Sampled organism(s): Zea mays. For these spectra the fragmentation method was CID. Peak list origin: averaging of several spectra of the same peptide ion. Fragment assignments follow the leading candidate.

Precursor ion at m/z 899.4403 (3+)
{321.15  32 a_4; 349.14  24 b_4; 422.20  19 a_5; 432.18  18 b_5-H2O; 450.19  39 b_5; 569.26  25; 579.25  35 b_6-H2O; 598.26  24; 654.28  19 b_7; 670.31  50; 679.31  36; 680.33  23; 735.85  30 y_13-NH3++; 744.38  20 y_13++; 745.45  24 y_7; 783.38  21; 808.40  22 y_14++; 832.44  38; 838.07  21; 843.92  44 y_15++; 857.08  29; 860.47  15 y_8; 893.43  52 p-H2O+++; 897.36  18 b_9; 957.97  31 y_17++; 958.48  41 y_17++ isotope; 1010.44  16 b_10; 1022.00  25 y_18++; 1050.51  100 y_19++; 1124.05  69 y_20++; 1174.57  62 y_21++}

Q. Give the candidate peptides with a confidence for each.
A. GAGYTFGQDIAQQFNHTN[+0.9840]GLSLISR (very high)

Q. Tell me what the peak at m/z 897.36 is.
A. m/z: 897.36 | Ion: b_9 | Description: the first 9 residues (GAGYTFGQD), charge 1+

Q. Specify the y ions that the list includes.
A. y7, y8, y13, y14, y15, y17, y18, y19, y20 and y21.